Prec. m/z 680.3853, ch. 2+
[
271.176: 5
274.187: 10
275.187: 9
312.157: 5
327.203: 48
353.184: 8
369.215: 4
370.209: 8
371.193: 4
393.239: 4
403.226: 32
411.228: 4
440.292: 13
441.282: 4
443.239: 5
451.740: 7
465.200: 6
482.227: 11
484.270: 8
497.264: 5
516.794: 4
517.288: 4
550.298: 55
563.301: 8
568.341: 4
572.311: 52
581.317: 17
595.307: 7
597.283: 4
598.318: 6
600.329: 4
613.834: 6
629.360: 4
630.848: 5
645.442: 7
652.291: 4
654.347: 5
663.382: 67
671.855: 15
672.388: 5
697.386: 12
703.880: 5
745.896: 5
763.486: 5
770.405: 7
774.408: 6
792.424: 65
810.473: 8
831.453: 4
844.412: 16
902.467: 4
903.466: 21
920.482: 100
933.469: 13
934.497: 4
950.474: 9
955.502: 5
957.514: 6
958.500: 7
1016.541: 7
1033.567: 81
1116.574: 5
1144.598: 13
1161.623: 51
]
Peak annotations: y2 = 274.187, y3 = 403.226, y4 = 550.298, y5 = 663.382, y6 = 792.424, y7 = 920.482, y8 = 1033.567, y8^2 = 517.288, y9 = 1161.623, y9^2 = 581.317, y10^2 = 630.848, b3 = 327.203, b5 = 568.341, b6 = 697.386, b7 = 810.473, y6-H2O = 774.408, y7-H2O = 902.467, y7-H2O^2 = 451.740, y8-NH3 = 1016.541, y9-NH3 = 1144.598, y9-H2O^2 = 572.311, internal-LQE-H2O = 353.184, internal-QLQ = 370.209, internal-LQE = 371.193
Best hit: VVQLQELFEVR - near certain
Modifications: none; Theoretical neutral mass: 1358.7558 Da; Precursor error: +0.2 ppm; Explained intensity: 71%; Bond coverage: 9 of 10; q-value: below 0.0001; Neutral mass: 1358.756 Da; Residues whose order the peaks leave open: V10-R11

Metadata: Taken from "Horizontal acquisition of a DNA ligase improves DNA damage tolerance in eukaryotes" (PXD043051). organism=Adineta vaga. Recorded for this sample: material: whole animal soluble protein extract. Proteins were cut into peptides with trypsin. Instrument = timsTOF Pro.